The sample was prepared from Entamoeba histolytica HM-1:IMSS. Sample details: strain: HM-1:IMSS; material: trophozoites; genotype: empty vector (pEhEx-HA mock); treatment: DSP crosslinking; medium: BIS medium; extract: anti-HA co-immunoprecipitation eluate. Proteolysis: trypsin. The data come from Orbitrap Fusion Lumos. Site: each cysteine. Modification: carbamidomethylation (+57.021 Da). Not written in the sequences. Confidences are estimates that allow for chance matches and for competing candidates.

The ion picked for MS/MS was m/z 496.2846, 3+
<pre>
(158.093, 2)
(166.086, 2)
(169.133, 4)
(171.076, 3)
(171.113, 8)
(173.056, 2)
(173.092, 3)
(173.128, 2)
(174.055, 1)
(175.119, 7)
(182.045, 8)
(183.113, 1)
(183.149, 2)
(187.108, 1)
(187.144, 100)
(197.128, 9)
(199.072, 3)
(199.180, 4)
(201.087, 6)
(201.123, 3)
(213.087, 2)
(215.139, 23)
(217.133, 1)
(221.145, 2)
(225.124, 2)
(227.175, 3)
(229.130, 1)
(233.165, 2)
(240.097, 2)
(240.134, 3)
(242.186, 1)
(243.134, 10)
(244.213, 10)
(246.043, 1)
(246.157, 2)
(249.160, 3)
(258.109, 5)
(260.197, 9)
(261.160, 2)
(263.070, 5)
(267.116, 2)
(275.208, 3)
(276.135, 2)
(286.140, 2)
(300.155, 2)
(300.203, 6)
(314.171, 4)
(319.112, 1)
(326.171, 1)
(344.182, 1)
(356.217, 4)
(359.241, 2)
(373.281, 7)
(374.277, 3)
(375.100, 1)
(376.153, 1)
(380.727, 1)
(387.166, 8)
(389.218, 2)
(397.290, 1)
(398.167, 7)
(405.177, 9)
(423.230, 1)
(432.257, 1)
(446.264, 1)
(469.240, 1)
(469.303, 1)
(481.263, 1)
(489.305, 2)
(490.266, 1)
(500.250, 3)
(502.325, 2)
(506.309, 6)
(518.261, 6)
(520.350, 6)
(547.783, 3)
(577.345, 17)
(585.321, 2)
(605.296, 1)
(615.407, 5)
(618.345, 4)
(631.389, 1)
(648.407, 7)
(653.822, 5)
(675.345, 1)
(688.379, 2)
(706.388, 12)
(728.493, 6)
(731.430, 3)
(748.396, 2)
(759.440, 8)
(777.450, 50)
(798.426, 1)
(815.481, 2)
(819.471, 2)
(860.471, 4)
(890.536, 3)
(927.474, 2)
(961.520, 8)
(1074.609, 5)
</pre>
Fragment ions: 171.113: b2, 275.208: y2, 300.155: b3, 374.277: y3, 481.263: y8++, 489.305: y4, 618.345: y5, 731.430: y6, 860.471: y7, 961.520: y8, 1074.609: y9
Call: VAELLTELEDVKK
Assignment confidence: highly likely
Modifications: none; Molecular formula: C66H115N15O23; Theoretical neutral mass: 1485.8290 Da; Mass error: +2.0 ppm; Bonds covered: 10 of 12; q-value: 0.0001; From protein: Uncharacterized protein (EHI_103580, C4LVK2); Taxon: Entamoeba histolytica; Precursor neutral mass: 1485.832 Da; Residues whose order the peaks leave open: V1-A2
Another precursor seems to contribute: TIEQFLLK (2+, m/z 496.30): 215.139: b2, 260.197: y2, 344.182: b3, 373.281: y3, 520.350: y4, 648.407: y5, 777.450: y6, 890.536: y7